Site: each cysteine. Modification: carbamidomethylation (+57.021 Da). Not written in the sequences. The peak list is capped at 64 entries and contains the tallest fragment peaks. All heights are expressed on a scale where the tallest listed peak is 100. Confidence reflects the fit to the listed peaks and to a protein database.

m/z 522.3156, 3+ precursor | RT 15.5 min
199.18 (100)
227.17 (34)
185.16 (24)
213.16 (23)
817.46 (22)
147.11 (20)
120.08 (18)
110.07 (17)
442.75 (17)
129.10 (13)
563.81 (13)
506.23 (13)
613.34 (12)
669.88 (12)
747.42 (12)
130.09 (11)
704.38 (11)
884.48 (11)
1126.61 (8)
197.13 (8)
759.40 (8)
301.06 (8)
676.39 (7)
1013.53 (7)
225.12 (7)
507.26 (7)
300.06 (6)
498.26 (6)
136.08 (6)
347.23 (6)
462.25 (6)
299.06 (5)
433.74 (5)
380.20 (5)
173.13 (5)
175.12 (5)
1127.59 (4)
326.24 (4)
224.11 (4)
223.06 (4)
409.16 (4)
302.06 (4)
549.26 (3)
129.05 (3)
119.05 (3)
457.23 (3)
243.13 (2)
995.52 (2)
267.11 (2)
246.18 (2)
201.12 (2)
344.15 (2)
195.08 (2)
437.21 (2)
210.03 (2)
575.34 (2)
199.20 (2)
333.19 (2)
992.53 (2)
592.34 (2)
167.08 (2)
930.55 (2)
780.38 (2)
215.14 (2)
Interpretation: LIIVLEHATLDTVK - 99%
Elemental formula: C72H125N17O21
Monoisotopic mass: 1563.9236 Da
Observed mass: 1563.925 Da
Residues whose order the peaks leave open: none
Matched peaks:
  147.11 y(1)
  246.18 y(2)
  347.23 y(3)
  462.25 y(4)
  575.34 y(5)
  676.39 y(6)
  747.42 y(7)
  884.48 y(8)
  442.75 y(8)^2
  1013.53 y(9)
  507.26 y(9)^2
  1126.61 y(10)
  563.81 y(10)^2
  613.34 y(11)^2
  669.88 y(12)^2
  227.17 b(2)
  129.10 y(1)-H2O
  130.09 y(1)-NH3
  433.74 y(8)-H2O^2
  995.52 y(9)-H2O
  498.26 y(9)-H2O^2
  199.18 a(2)
  173.13 internal TV-CO
  185.16 internal IV-CO
  197.13 internal TL-H2O
  201.12 internal TV
  213.16 internal IV
  215.14 internal TL
  225.12 internal LE-H2O
  243.13 internal LE
  267.11 internal EH
  326.24 internal IIV
  110.07 immonium H

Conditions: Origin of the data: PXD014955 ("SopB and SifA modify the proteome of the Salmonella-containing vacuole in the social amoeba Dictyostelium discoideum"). Species listed for the study: Dictyostelium discoideum and Salmonella enterica subsp. enterica serovar Typhimurium str. 14028S. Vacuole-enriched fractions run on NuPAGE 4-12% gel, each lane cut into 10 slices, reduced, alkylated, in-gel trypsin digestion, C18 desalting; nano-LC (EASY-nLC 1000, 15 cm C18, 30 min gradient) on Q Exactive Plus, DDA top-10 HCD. Sample conditions: fraction: gel slice 7. Peptides were generated by digestion with trypsin. Fragmentation technique: HCD.